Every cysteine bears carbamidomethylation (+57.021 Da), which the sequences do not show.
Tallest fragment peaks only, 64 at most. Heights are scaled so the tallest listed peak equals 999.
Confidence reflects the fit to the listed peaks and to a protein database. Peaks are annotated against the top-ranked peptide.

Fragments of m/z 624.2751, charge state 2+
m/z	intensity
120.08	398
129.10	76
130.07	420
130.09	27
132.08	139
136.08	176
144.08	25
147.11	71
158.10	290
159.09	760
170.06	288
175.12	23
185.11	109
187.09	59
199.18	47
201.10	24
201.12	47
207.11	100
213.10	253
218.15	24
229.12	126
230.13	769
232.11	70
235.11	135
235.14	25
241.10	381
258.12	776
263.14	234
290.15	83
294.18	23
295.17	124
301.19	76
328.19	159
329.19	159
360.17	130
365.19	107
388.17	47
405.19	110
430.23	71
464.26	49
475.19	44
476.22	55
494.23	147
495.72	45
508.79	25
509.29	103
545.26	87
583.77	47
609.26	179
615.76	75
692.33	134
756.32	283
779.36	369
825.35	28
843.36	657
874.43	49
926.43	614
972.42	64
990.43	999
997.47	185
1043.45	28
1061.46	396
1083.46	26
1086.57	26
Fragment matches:
147.11,y1 +K
218.15,y2 +A
365.19,y3 +M(+15.99)
494.23,y4 +E
609.26,y5 +D
756.32,y6 +F
843.36,y7 +S
990.43,y8 +F
495.72,y8++
1061.46,y9 +A
258.12,b2 +WA
405.19,b3 +F
129.10,y1-H2O
130.09,y1-NH3
201.12,y2-NH3
301.19,y3-CH4SO
430.23,y4-CH4SO
476.22,y4-H2O
545.26,y5-CH4SO
692.33,y6-CH4SO
779.36,y7-CH4SO
825.35,y7-H2O
926.43,y8-CH4SO
972.42,y8-H2O
997.47,y9-CH4SO
1043.45,y9-H2O
230.13,a2
615.76,precursor-NH3++
207.11,int(FS-CO)
235.11,int(FS)
120.08,imm. F
159.09,imm. W
Assignment: WAFSFDEM(+15.99)AK
Match confidence: very high, 99%
PTMs: oxidation on M8 | Calculated mass: 1246.5329 Da | Precursor error: +2.2 ppm | Explained intensity: 68% | Bonds covered: 9 of 9 | Observed mass: 1246.536 Da | Order not shown by the fragments: none

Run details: Species: Homo sapiens. Fragmentation was carried out by HCD.